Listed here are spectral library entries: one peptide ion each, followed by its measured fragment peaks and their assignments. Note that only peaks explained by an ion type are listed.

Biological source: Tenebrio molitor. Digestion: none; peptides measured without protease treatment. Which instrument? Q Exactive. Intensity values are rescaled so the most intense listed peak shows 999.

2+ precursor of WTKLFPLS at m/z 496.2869
70.07	531	immonium P
84.08	60	immonium K-NH3
86.10	999	immonium L/I
88.04	21	y1-H2O
106.05	203	y1
120.08	311	immonium F
159.09	254	immonium W
183.15	78	int PL-CO
211.14	54	int PL
219.13	50	y2
233.16	20	int LF-CO
261.16	26	int LF
288.13	20	b2
298.18	20	y3-H2O
316.19	112	y3
389.26	24	int KLF
463.26	35	y4
529.31	35	b4
659.36	54	b5-NH3
676.38	127	b5
704.43	54	y6
805.48	50	y7
886.52	37	b7
ID confidence: 0.99

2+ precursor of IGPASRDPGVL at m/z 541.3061
86.10	999	immonium L/I
127.09	33	int GP-CO
132.10	328	y1
141.10	45	int PA-CO
143.12	37	a2
155.08	68	int GP
169.10	80	int PA
171.11	96	b2
226.12	39	int GPA
231.17	71	y2
254.15	52	int PGV
268.17	28	b3
311.21	34	a4
339.20	24	b4
385.25	126	y4
527.26	87	int PASRD
582.34	20	b6
656.37	33	y6
697.36	162	b7
743.41	250	y7
814.44	202	y8
851.44	279	b9
911.50	377	y9
922.51	117	a10
950.51	215	b10
968.52	359	y10
1081.60	34	precursor
ID confidence: 0.99

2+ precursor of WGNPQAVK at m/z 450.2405
70.07	203	immonium P
72.08	387	immonium V
84.04	49	immonium Q-NH3
84.08	94	immonium K-NH3
87.06	86	immonium N
129.10	172	y1-H2O
130.09	103	y1-NH3
147.11	266	y1
159.09	999	immonium W
171.11	40	int AV
244.11	189	b2
246.18	60	y2
297.16	120	int PQA
317.22	116	y3
341.12	141	b3-NH3
358.15	49	b3
396.22	100	int PQAV
411.20	29	int NPQA
542.33	648	y5
566.24	74	b5-NH3
637.27	102	b6-NH3
656.37	218	y6
696.37	26	y7-NH3
713.39	739	y7
ID confidence: 0.99

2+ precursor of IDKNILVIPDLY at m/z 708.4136
136.08	162	immonium Y
182.08	205	y1
183.15	54	int IP-CO
185.09	63	int PD-CO
201.12	54	a2
211.14	54	int IP
213.09	792	int PD
213.16	31	int LV
228.13	56	int NI
229.12	89	b2
295.17	209	y2
326.17	680	int IPD
341.22	76	int NIL
357.21	56	b3
410.19	25	y3
439.26	70	int IPDL
440.29	49	int NILV
471.26	101	b4
489.23	75	y4-H2O
507.25	999	y4
567.31	36	b5-NH3
584.34	222	b5
620.33	492	y5
669.43	35	a6
680.40	35	b6-NH3
697.42	258	b6
768.50	30	a7
778.48	24	b7-H2O
779.47	87	b7-NH3
796.49	696	b7
881.58	46	a8
892.55	78	b8-NH3
909.58	738	b8
1121.65	171	b10
1234.74	32	b11
ID confidence: 0.99

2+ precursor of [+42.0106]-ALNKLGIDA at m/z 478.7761
84.08	84	immonium K-NH3
86.10	999	immonium L/I
88.04	38	immonium D
90.06	129	y1
171.11	52	int LG
187.07	49	y2-H2O
205.08	205	y2
228.13	45	int LN
243.15	25	int NK
356.23	32	int LNK
412.29	24	int KLGI
413.25	16	int NKLG
488.27	20	y5
564.35	15	b5-H2O
582.36	19	b5
616.37	64	y6
730.41	156	y7
843.50	22	y8
867.49	16	b8
ID confidence: 0.99

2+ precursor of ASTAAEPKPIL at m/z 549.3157
84.05	190	immonium E-H2O
84.08	84	immonium K-NH3
86.10	554	immonium L/I
131.08	135	a2
132.10	407	y1
143.08	88	int AA
145.10	191	int TA-CO
155.08	154	int TA-H2O
159.08	164	b2
173.09	298	int TA
183.15	129	int PI-CO
201.09	92	int AE
211.14	203	int PI
226.12	243	int TAA-H2O
226.16	886	int PK
242.11	611	b3-H2O
244.13	86	int TAA
260.12	147	b3
272.12	75	int AAE
303.17	45	a4
313.15	315	b4-H2O
331.16	147	b4
342.24	604	y3
355.20	47	int EPK
373.17	54	int TAAE
384.19	83	b5-H2O
402.20	70	b5
436.29	216	int PKPI
470.33	125	y4
513.23	58	b6-H2O
567.39	999	y5
678.42	220	y6-H2O
696.43	231	y6
767.47	653	y7
838.50	357	y8
921.54	131	y9-H2O
939.55	100	y9
966.53	101	b10
ID confidence: 0.99